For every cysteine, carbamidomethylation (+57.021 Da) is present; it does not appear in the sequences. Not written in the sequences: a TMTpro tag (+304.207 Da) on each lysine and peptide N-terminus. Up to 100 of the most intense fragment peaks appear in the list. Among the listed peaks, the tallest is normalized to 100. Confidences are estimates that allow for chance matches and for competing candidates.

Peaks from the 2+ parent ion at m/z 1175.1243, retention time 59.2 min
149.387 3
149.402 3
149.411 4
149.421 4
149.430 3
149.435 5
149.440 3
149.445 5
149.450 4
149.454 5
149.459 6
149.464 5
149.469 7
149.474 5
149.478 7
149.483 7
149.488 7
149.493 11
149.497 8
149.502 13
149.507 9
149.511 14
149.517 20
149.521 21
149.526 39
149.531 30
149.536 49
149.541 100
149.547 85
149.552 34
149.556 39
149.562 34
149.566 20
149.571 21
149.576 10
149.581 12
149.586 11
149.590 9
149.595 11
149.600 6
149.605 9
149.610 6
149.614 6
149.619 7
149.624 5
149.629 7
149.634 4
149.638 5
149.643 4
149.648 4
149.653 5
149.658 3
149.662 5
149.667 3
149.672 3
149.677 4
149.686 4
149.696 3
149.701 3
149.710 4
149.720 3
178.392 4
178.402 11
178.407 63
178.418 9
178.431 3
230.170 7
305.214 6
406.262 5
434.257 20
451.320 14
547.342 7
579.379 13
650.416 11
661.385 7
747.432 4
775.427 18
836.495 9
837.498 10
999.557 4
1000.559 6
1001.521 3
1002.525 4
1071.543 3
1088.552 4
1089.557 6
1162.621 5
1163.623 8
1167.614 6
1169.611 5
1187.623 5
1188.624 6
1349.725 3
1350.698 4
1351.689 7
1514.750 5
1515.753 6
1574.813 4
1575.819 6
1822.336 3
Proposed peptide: EINNPESVYYWAQK
Assignment confidence: 0.90
Calculated mass: 2348.2298 Da
Share of listed intensity explained: 15%
From protein: Deoxyhypusine synthase (DHPS, P49366)
Position in protein: 213-226
Organism: Homo sapiens
Precursor neutral mass: 2348.234 Da
Fragment ions: intact tag = 305.214, a_1+ = 406.262, b_1+ = 434.257, y_1+ = 451.320, b_2+ = 547.342, y_2+ = 579.379, y_3+ = 650.416, b_3+ = 661.385, a_4+ = 747.432, b_4+ = 775.427, y_4+ = 836.495, y_5+ = 999.557, b_6+ = 1001.521, b_6+ 13C = 1002.525, b_7+ = 1088.552, y_6+ = 1162.621, b_8-H2O+ = 1169.611, b_8+ = 1187.623, b_8+ 13C = 1188.624, b_9+ = 1350.698, y_10+ = 1574.813, y_10+ 13C = 1575.819

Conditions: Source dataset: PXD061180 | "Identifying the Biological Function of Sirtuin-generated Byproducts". The sample was taken from Homo sapiens. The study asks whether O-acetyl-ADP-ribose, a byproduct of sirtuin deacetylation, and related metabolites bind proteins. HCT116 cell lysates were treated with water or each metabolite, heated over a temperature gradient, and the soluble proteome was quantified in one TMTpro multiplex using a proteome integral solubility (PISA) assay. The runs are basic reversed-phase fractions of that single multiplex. Conditions of this sample: strain: HCT116; material: cell lysate; extract: soluble fraction after 48-58 °C heat gradient; multiplexed treatments: water control, O-acetyl-ADP-ribose, ADP-ribose, nicotinamide, NAD, AMP (1 mM each). The sample was digested using trypsin. Acquisition details: instrument Orbitrap Fusion Lumos, fragmentation HCD.